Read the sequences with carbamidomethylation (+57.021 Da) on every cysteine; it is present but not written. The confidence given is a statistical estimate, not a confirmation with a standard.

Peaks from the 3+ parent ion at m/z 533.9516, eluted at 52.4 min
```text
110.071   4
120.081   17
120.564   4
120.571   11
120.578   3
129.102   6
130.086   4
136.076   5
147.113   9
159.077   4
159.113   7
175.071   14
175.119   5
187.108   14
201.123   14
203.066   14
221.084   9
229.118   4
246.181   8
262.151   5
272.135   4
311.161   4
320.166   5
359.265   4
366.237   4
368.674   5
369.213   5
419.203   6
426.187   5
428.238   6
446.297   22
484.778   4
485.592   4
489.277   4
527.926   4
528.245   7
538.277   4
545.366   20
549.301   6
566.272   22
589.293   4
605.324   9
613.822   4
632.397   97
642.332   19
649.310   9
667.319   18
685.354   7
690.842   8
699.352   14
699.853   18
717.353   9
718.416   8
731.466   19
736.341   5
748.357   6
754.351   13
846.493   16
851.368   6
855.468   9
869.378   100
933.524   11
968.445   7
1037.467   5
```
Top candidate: DRFFTSDVSVSLVK, probability 99%
Elemental formula: C72H114N18O23; Calculated mass: 1598.8304 Da; Backbone bonds with an ion: 12 of 13; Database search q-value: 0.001; Protein: Condensin complex subunit dpy-26 (dpy-26, G5EGE9); Location: 312-325; Protein's organism: Caenorhabditis elegans; Neutral mass: 1598.833 Da
Peaks accounted for: 869.38 = b(7), 632.40 = y(6), 566.27 = b(4), 446.30 = y(4), 545.37 = y(5), 731.47 = y(7), 667.32 = b(5), 120.08 = immonium F, 846.49 = y(8), 203.07 = int SD, 187.11 = int VS, 201.12 = int SL, 175.07 = int SD-CO, 754.35 = b(6), 933.52 = y(9), 147.11 = y(1), 649.31 = b(5)-H2O, 246.18 = y(2), 159.11 = int VS-CO, 528.25 = b(9)++, 968.45 = b(8), 419.20 = b(3), 851.37 = b(7)-H2O, 129.10 = y(1)-H2O, 736.34 = b(6)-H2O, 1037.47 = b(9)-H2O, 368.67 = b(6)-H2O++, 426.19 = b(7)-H2O++, 130.09 = y(1)-NH3, 366.24 = y(7)++, 272.14 = b(2), 359.27 = y(3), 538.28 = a(4)

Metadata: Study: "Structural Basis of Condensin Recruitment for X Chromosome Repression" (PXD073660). The sample material stems from Caenorhabditis elegans. Sample conditions: treatment: BS3 cross-linking; dose: 0.5 mM BS3; extract: in-gel trypsin digest of cross-linked bands. Protein cleavage by trypsin. Instrument: Orbitrap Ascend.